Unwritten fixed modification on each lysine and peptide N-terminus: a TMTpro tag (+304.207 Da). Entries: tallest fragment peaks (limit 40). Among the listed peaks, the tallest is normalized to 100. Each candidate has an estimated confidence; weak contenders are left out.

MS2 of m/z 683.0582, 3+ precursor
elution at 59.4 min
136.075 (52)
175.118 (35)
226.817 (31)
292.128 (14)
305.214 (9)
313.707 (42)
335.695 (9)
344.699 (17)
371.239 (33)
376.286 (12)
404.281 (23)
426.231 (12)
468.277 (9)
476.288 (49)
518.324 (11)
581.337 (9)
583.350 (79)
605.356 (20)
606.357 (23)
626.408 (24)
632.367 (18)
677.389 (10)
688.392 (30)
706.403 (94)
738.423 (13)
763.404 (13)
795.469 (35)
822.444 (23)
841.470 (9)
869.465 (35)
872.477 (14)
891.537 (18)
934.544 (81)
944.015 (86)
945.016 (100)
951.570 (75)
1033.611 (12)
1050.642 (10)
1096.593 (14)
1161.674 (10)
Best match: VGGSTYQVPVEVRPVR (prob. 0.99)
PTMs: only the fixed ones | Elemental formula: C85[13C]7H152N24[15N]2O26 | Precursor mass error: -0.9 ppm | Precursor neutral mass: 2046.153 Da
Ions assigned: b(5) at 706.403; y(8)-NH3 at 934.544; y(8) at 951.570; immonium Y at 136.075; y(8)^2 at 476.288; y(5)^2 at 313.707; b(6) at 869.465; y(1) at 175.118; y(3) at 371.239; b(5)-H2O at 688.392; y(5) at 626.408; b(1) at 404.281; y(15)^2 at 822.444; b(4) at 605.356; internal YQ at 292.128; b(8) at 1096.593; y(6)-NH3 at 738.423; a(1) at 376.286; y(9)-NH3 at 1033.611; b(3) at 518.324; y(10)-NH3 at 1161.674; y(9) at 1050.642; cleaved tag at 305.214; y(10)-NH3^2 at 581.337; a(6) at 841.470

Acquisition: The proteins had been digested by trypsin. These spectra were measured on Orbitrap Fusion Lumos.